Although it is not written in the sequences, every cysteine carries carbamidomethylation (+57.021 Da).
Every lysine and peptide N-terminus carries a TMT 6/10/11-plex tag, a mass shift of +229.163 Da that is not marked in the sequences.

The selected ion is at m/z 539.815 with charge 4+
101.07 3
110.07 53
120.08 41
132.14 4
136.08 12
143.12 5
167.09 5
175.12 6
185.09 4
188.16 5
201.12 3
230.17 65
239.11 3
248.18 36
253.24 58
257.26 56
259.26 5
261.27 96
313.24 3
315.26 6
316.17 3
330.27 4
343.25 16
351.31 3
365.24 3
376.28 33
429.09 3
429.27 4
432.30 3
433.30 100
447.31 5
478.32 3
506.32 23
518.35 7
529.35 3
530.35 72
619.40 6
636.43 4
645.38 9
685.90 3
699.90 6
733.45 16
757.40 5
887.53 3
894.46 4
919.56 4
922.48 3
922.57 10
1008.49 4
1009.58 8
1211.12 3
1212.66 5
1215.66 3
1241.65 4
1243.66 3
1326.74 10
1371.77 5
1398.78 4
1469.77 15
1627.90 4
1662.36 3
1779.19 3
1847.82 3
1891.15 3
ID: LYINHRPAFGLDPGK
Estimated probability: 0.99
Theoretical neutral mass: 2155.2308 Da; Bonds covered: 9 of 14; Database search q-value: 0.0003; Source protein: Cilia- and flagella-associated protein 251 (MGAL_10B054401, A0A8B6G5Z8); Position in protein: 990-1004; Taxon: Mytilus galloprovincialis; Neutral mass: 2155.231 Da
Marked peaks:
101.07 3 none
110.07 53 imm H
120.08 41 imm F
132.14 4 none
136.08 12 imm Y
143.12 5 none
167.09 5 none
175.12 6 none
185.09 4 none
188.16 5 none
201.12 3 none
230.17 65 intact tag
239.11 3 none
248.18 36 none
253.24 58 none
257.26 56 none
259.26 5 none
261.27 96 none
313.24 3 none
315.26 6 a1
316.17 3 internal-PAF
330.27 4 none
343.25 16 b1
351.31 3 none
365.24 3 none
376.28 33 y1
429.09 3 none
429.27 4 none
432.30 3 none
433.30 100 y2
447.31 5 none
478.32 3 a2
506.32 23 b2
518.35 7 none
529.35 3 none
530.35 72 y3
619.40 6 b3
636.43 4 none
645.38 9 y4
685.90 3 none
699.90 6 b10²⁺
733.45 16 b4
757.40 5 none
887.53 3 none
894.46 4 none
919.56 4 none
922.48 3 none
922.57 10 none
1008.49 4 none
1009.58 8 b6-NH3
1211.12 3 none
1212.66 5 none
1215.66 3 none
1241.65 4 none
1243.66 3 none
1326.74 10 none
1371.77 5 none
1398.78 4 b10
1469.77 15 none
1627.90 4 none
1662.36 3 none
1779.19 3 none
1847.82 3 none
1891.15 3 none

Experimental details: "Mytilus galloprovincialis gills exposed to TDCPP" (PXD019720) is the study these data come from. The sample was prepared from Mytilus galloprovincialis. Recorded for this sample: run type: fraction series; material: gills; mixed conditions: control, solvent control (acetone) and TDCPP 10 µg/L at 7 and 28 days; extract: high pH reversed-phase peptide fraction; fraction: fraction 8. Proteins were digested with trypsin. Note that the instrument was LTQ Orbitrap Elite.